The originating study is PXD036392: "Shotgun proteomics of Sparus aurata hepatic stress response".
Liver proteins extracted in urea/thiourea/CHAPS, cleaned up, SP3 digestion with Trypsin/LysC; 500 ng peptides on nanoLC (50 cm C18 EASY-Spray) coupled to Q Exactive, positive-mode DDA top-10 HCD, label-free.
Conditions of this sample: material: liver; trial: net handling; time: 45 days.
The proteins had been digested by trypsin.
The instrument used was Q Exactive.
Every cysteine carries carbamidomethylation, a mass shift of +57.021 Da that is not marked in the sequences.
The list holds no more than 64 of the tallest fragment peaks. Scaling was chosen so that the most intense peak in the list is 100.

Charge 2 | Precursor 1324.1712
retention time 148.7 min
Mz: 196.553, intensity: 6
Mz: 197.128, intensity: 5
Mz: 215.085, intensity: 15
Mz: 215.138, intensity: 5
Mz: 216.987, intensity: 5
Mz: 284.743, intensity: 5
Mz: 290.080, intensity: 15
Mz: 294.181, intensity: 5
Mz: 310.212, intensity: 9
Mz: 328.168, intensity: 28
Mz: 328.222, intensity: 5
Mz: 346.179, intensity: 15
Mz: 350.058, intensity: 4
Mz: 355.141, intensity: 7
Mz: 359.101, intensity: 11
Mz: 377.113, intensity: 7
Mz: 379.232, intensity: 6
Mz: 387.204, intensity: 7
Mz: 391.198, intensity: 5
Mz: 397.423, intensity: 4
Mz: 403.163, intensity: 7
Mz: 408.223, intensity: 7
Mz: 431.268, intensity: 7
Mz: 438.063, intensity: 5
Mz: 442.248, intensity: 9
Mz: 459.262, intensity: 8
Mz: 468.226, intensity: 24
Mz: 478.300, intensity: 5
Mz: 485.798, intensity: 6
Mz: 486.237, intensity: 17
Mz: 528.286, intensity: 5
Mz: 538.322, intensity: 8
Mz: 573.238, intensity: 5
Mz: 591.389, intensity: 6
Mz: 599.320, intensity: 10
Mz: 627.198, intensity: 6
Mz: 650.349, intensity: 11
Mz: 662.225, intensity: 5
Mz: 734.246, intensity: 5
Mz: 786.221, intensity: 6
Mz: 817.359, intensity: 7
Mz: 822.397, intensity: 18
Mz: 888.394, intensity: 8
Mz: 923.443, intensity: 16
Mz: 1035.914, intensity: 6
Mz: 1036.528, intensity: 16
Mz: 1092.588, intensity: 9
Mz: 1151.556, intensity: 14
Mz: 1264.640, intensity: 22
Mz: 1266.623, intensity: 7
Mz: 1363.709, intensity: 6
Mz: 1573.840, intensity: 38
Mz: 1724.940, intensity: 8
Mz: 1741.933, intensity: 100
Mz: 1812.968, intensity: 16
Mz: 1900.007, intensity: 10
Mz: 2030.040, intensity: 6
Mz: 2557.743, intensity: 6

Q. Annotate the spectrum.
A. 294.181 is y2 +FK, 408.223 is y3 +N, 650.349 is y5 +LE, 822.397 is y7 +GD, 923.443 is y8 +T, 1036.528 is y9 +L, 1151.556 is y10 +D, 1264.640 is y11 +L, 1363.709 is y12 +V, 1573.840 is y14 +PL, 1741.933 is y16 +PA, 1812.968 is y17 +A, 1900.007 is y18 +S, 346.179 is b3 +MTL, 459.262 is b4 +L, 391.198 is y3-NH3, 215.085 is b2-H2O, 328.168 is b3-H2O, 817.359 is b7-H2O, 888.394 is b8-H2O, 1266.623 is b12-H2O, 431.268 is a4, 197.128 is internal TL-H2O, 215.138 is internal TL, 290.080 is internal CE, 310.212 is internal PLV, 328.222 is internal TLL, 359.101 is internal CES-H2O, 377.113 is internal CES, 379.232 is internal PAPL, 387.204 is internal LLC, 403.163 is internal LCE, 478.300 is internal PAPLV, 538.322 is internal PLVLD, 591.389 is internal PAPLVL

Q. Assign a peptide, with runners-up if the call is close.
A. MTLLCESAPAPLVLDLTGDLENFK
ID confidence: high
Could also be: none in contention